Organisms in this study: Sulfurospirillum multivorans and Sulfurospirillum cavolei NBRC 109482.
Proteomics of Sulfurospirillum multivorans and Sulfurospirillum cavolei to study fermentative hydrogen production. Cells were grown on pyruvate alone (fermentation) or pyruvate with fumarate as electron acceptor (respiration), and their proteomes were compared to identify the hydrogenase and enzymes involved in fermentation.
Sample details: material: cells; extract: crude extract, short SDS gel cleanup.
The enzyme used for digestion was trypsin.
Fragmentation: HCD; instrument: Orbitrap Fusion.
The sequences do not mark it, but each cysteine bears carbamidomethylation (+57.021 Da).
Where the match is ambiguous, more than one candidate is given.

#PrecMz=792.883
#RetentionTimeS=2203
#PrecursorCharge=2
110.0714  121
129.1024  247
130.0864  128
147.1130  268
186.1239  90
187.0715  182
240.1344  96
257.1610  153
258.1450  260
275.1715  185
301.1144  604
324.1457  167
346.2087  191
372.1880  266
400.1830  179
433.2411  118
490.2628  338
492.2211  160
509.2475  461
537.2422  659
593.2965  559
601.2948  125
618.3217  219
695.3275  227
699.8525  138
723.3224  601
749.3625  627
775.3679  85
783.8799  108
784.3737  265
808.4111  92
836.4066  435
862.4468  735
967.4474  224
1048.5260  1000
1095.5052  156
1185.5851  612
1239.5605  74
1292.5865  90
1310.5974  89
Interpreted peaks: 147.11: y1; 275.17: y2; 346.21: y3; 433.24: y4; 490.26: y5; 618.32: y6; 749.36: y7; 862.45: y8; 1048.53: y9; 1185.59: y10; 593.30: y10^2; 699.85: y12^2; 187.07: b2; 301.11: b3; 400.18: b4; 537.24: b5; 723.32: b6; 836.41: b7; 967.45: b8; 1095.51: b9; 1239.56: b11; 1310.60: b12; 129.10: y1-18; 130.09: y1-17; 257.16: y2-18; 258.15: y2-17; 601.29: y6-17; 1292.59: b12-18; 372.19: a4; 509.25: a5; 695.33: a6; 808.41: a7; 783.88: parent-18^2; 784.37: parent-17^2; 324.15: int(HW); 110.07: imm. H
Proposed sequence: GENVHWIMQGSAQK
Probability: 99%
PTMs: none; Calculated mass: 1583.7515 Da; Bonds covered: 12 of 13; Order not shown by the fragments: G1-E2